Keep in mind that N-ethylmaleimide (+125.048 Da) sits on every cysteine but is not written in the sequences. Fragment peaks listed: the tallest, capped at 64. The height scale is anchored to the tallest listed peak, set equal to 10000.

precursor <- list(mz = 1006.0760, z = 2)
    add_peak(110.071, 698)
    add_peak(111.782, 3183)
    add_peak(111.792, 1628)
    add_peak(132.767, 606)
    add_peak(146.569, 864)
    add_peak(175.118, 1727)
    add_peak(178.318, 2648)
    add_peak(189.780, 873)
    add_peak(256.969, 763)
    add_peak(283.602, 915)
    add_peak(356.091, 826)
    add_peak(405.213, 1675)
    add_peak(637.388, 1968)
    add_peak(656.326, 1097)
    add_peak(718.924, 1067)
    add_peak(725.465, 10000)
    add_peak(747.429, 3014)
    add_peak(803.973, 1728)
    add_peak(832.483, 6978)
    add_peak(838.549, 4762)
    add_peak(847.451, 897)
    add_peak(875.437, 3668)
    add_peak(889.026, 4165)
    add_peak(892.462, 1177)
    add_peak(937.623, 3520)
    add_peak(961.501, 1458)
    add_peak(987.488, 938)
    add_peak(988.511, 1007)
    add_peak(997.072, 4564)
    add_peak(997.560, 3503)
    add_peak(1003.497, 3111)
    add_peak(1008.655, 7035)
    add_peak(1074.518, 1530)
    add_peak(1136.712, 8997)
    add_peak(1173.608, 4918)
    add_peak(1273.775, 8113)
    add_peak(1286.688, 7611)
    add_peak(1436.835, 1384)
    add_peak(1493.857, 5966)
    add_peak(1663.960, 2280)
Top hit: SFIGLGYHQAVLPQVILR, probability 0.99
PTMs: none
Chemical formula: C95H151N25O23
Precursor mass error: -2.0 ppm
Matched intensity: 83%
Backbone bonds with an ion: 12 of 17
Measured neutral mass: 2010.137 Da
Fragment annotation: H immonium 110.071 | y1 175.118 | b4 405.213 | y11(2+) 637.388 | y12(2+) 718.924 | y6 725.465 | y13(2+) 747.429 | y14(2+) 803.973 | y15(2+) 832.483 | y7 838.549 | b8 875.437 | y16(2+) 889.026 | y8 937.623 | prec-H2O(2+) 997.072 | prec-NH3(2+) 997.560 | b9 1003.497 | y9 1008.655 | y10 1136.712 | b11 1173.608 | y11 1273.775 | b12 1286.688 | y12 1436.835 | y13 1493.857 | y15 1663.960

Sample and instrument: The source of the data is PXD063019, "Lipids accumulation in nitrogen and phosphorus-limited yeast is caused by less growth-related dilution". The study's record names Yarrowia lipolytica and Rhodotorula toruloides. Recorded for this sample: strain: IFO0880; material: cells; method: label-free data-dependent acquisition, Orbitrap Fusion Lumos. Proteolysis: trypsin. Fragmentation = HCD.